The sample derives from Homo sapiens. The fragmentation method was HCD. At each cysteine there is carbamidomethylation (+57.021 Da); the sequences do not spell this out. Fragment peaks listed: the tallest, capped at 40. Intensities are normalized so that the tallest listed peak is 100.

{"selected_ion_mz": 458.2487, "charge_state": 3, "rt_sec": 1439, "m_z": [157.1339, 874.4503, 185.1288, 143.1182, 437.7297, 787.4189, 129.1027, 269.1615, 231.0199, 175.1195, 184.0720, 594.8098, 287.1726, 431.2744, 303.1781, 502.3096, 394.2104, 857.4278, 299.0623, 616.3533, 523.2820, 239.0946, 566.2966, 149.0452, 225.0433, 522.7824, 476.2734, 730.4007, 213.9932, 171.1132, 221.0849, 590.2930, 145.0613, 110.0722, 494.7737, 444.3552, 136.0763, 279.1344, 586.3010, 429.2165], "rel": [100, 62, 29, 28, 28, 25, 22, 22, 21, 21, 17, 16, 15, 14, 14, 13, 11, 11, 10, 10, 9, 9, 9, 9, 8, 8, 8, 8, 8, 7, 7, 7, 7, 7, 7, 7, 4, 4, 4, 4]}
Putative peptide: ALGSGISGNNAKRAG
Confidence: 0.99
Mods: none
Elemental formula: C55H97N21O20
Precursor error: +1.7 ppm
Intensity explained: 66%
Bonds covered: 10 of 14
Source protein: Serine/threonine-protein kinase 40 (STK40, Q8N2I9)
Protein positions: 19-33
Organism: Homo sapiens
Measured neutral mass: 1371.724 Da
Annotation:
- 143.1182: int. LG-CO
- 145.0613: int. GS
- 157.1339: a2+
- 171.1132: int. LG
- 185.1288: b2+
- 303.1781: y3+
- 394.2104: y8++
- 429.2165: y9-NH3++
- 431.2744: y4+
- 437.7297: y9++
- 502.3096: y5+
- 522.7824: y11++
- 523.2820: y11++ M+1
- 566.2966: y12++
- 586.3010: y13-NH3++
- 594.8098: y13++
- 616.3533: y6+
- 730.4007: y7+
- 787.4189: y8+
- 857.4278: y9-NH3+
- 874.4503: y9+